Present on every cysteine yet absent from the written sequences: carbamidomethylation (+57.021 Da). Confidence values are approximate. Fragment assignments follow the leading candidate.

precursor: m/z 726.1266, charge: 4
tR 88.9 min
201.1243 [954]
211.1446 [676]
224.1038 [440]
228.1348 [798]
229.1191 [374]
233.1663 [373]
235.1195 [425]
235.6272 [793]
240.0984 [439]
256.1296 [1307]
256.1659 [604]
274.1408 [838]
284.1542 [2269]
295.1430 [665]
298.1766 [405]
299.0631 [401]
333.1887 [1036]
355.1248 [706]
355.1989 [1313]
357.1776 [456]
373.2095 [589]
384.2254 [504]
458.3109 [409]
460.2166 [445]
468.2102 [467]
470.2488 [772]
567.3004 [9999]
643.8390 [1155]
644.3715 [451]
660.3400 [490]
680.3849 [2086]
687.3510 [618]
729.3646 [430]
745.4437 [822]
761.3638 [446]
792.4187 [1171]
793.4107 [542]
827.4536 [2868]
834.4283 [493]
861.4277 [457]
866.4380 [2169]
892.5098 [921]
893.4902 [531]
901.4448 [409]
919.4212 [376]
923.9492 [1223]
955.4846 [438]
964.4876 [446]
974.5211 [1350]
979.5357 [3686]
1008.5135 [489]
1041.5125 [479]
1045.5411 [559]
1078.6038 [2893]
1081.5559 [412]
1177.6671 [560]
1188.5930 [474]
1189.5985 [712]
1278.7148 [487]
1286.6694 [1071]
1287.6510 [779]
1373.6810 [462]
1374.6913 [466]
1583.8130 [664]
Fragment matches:
* 333.1887 = y(3)
* 470.2488 = y(4)
* 235.6272 = y(4)^2
* 567.3004 = y(5)
* 284.1542 = y(5)^2
* 680.3849 = y(6)
* 827.4536 = y(7)
* 974.5211 = y(8)
* 1189.5985 = y(11)
* 1286.6694 = y(12)
* 643.8390 = y(12)^2
* 1373.6810 = y(13)
* 687.3510 = y(13)^2
* 1583.8130 = y(15)
* 792.4187 = y(15)^2
* 1081.5559 = y(19)^2
* 256.1659 = b(3)
* 384.2254 = b(4)
* 964.4876 = b(18)^2
* 955.4846 = b(18)-18^2
* 201.1243 = int. LS
* 211.1446 = int. PL
* 228.1348 = int. VQ
* 229.1191 = int. DL
* 235.1195 = int. HP
* 295.1430 = int. FF
* 298.1766 = int. PLS
* 355.1989 = int. LSPG
* 357.1776 = int. QDL
* 460.2166 = int. PGSAF
* 1374.6913 = y(13)+i
Putative IDs:
  VGVQQDLFFFHPLSPGSAFFLPHGTR (0.99)
Mods: none | Molecular formula: C139H197N35O34 | Calculated mass: 2900.4762 Da | Intensity explained: 58% | Bond coverage: 13 of 25 | Protein: threonine--tRNA ligase (Esi_0152_0057, D8LFY0) | Residues: 401-426
Probably mixed in: TATVVSFTWGLLR/2 at m/z 725.91, with b(3) 274.1408, b(4) 373.2095, y(4) 458.3109, y(7) 892.5098, y(8) 979.5357, y(9) 1078.6038, y(10) 1177.6671, y(11) 1278.7148

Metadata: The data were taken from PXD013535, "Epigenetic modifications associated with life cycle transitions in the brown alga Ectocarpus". Organism(s): Ectocarpus siliculosus. Protein cleavage by trypsin. The spectra come from Q Exactive HF-X, and fragmentation was by HCD.